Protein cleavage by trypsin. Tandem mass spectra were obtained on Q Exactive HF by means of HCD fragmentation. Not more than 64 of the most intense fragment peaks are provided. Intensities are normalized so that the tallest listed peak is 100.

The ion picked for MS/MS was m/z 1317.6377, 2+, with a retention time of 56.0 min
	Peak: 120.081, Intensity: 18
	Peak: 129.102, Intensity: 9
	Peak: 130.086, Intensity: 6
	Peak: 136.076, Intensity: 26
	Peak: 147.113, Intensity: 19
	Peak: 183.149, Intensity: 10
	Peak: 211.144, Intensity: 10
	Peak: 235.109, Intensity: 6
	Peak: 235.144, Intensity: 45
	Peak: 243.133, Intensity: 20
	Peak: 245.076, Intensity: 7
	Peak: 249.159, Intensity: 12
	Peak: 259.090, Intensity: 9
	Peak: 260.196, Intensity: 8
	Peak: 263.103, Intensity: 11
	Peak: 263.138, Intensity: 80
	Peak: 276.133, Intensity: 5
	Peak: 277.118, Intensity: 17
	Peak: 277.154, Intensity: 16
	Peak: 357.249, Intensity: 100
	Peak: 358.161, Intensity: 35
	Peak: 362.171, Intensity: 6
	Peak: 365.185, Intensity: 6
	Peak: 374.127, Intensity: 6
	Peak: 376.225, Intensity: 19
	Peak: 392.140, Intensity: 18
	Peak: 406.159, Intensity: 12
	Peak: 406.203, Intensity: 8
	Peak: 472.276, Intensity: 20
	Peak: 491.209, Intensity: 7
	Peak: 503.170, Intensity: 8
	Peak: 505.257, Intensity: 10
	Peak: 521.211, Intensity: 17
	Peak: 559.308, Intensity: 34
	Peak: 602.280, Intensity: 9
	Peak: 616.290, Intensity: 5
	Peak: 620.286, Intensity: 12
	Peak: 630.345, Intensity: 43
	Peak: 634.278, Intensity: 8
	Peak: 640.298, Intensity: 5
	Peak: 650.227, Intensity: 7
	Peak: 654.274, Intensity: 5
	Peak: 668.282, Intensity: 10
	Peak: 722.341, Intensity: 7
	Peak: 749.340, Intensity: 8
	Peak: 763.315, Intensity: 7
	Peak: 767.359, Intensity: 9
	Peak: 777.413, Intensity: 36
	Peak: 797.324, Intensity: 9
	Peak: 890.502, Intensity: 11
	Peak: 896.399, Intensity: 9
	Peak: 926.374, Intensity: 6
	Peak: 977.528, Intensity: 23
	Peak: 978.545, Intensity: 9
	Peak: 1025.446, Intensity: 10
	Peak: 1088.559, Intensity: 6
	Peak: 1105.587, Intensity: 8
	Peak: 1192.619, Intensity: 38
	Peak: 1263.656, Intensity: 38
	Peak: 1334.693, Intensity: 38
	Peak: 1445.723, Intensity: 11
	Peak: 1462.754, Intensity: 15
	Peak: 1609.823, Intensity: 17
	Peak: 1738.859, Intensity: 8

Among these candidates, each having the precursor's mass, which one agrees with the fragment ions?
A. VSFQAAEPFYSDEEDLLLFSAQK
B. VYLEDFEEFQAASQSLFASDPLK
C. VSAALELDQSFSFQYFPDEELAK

Candidate B. How many b and y ions does each candidate match? 1 for A, 22 for B and 1 for C.

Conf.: 99%
Peak annotations: 147.11 is y1 +K; 260.20 is y2 +L; 357.25 is y3 +P; 472.28 is y4 +D; 559.31 is y5 +S; 630.35 is y6 +A; 777.41 is y7 +F; 890.50 is y8 +L; 977.53 is y9 +S; 1105.59 is y10 +Q; 1192.62 is y11 +S; 1263.66 is y12 +A; 1334.69 is y13 +A; 1462.75 is y14 +Q; 1609.82 is y15 +F; 1738.86 is y16 +E; 263.14 is b2 +VY; 376.23 is b3 +L; 620.29 is b5 +ED; 767.36 is b6 +F; 896.40 is b7 +E; 1025.45 is b8 +E; 129.10 is y1-H2O; 130.09 is y1-NH3; 1088.56 is y10-NH3; 1445.72 is y14-NH3; 602.28 is b5-H2O; 235.14 is a2; 183.15 is int PL-CO; 211.14 is int PL; 235.11 is int DF-CO; 243.13 is int LE; 245.08 is int ED; 249.16 is int YL-CO; 259.09 is int EE; 263.10 is int DF; 276.13 is int FQ; 277.12 is int FE; 277.15 is int YL; 358.16 is int LED; 406.16 is int FEE; 120.08 is F immonium; 136.08 is Y immonium